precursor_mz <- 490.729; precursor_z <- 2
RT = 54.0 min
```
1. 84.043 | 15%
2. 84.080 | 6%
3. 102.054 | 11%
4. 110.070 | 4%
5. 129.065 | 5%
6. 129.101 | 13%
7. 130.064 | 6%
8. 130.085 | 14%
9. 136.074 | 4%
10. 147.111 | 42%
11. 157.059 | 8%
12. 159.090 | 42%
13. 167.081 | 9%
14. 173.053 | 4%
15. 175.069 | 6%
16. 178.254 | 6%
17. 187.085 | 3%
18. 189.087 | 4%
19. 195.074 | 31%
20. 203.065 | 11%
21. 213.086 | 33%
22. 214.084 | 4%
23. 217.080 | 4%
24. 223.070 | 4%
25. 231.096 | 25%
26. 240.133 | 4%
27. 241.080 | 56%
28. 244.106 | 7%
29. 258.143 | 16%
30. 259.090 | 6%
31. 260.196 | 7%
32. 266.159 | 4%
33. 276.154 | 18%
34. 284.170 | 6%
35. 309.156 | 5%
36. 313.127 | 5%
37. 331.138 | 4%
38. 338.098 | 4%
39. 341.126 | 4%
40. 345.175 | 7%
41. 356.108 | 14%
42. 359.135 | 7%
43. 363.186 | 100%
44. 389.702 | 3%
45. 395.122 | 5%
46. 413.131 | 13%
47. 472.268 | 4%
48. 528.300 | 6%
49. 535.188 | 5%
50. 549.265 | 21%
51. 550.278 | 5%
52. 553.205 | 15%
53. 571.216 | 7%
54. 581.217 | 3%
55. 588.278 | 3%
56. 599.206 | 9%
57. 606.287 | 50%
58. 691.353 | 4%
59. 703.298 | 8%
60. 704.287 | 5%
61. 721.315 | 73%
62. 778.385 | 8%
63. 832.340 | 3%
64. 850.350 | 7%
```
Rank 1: SDSYMLHK, 90%
Molecular formula: C42H65N11O14S; Theoretical neutral mass: 979.4433 Da; Share of listed intensity explained: 16%; Bonds covered: 5 of 7; Measured neutral mass: 979.443 Da; Stretches of unproven order: S1-D2, M5-L6
Annotated peaks: 147.111 = y1, 284.170 = y2, 528.300 = y4, 691.353 = y5, 778.385 = y6, 389.702 = y6(2+), 203.065 = b2, 129.101 = y1-18, 130.085 = y1-17, 266.159 = y2-18, 175.069 = a2, 84.080 = immonium K-17, 110.070 = immonium H, 136.074 = immonium Y

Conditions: Conditions of this sample: organism: Saccharomyces cerevisiae. The enzyme used for digestion was trypsin. The data were collected using HCD fragmentation.